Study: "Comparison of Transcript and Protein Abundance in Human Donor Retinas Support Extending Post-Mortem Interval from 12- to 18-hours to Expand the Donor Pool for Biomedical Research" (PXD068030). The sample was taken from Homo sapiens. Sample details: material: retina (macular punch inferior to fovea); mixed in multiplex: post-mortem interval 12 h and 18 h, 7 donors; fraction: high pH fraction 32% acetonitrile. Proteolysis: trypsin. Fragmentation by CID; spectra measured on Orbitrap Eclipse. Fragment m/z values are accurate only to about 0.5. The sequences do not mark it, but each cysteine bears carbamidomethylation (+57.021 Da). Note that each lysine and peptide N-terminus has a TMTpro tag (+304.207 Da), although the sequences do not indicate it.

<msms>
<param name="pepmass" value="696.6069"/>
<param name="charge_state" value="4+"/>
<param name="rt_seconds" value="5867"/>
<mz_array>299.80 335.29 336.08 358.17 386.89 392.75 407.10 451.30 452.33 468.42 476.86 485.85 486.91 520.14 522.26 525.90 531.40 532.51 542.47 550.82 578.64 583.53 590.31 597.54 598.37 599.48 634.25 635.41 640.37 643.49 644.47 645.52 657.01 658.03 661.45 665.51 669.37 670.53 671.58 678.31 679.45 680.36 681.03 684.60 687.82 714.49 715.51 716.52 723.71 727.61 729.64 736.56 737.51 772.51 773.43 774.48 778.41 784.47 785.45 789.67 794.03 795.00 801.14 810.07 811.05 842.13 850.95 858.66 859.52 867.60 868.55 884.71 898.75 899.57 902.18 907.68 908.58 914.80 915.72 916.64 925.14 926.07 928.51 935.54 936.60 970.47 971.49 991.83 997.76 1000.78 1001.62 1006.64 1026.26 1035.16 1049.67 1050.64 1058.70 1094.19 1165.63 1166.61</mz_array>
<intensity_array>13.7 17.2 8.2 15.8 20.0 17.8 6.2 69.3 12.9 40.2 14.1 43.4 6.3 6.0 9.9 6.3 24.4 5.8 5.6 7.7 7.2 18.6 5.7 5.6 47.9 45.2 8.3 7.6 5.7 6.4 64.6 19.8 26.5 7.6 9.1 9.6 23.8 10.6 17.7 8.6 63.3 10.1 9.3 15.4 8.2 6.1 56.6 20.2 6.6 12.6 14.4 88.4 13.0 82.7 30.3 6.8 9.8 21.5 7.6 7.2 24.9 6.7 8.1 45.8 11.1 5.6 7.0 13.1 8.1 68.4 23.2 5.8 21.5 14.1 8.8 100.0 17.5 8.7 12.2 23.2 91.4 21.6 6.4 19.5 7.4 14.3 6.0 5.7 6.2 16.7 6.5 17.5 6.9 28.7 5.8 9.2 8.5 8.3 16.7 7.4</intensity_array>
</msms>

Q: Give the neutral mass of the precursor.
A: 2782.398 Da, which is the difference m/z − 1.00728 multiplied by 4.

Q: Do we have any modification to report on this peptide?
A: Yes, as follows: oxidation on M17.

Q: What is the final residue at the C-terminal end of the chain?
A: Residue: lysine (K).

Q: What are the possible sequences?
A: LLLAGYDDFNCNIWDAM(ox)K 99%

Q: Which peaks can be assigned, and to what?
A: 299.80 = y2 2+, 335.29 = y3 2+, 392.75 = y4 2+, 451.30 = y1, 452.33 = y1 M+1, 468.42 = b6 2+, 485.85 = y5 2+, 531.40 = b2, 532.51 = b2 M+1, 542.47 = y6 2+, 598.37 = y2, 644.47 = b3, 645.52 = b3 M+1, 657.01 = b9 2+, 669.37 = y3, 670.53 = y3 M+1, 679.45 = y8 2+, 715.51 = b4, 716.52 = b4 M+1, 736.56 = y9 2+, 772.51 = b5, 773.43 = b5 M+1, 784.47 = y4, 785.45 = y4 M+1, 794.03 = b11 2+, 810.07 = y10 2+, 850.95 = b12 2+, 867.60 = y11 2+, 907.68 = b13 2+, 925.14 = y12 2+, 935.54 = b6, 936.60 = b6 M+1, 970.47 = y5, 971.49 = y5 M+1, 1000.78 = b14 2+, 1006.64 = y13 2+, 1035.16 = y14 2+, 1050.64 = b7, 1165.63 = b8, 1166.61 = b8 M+1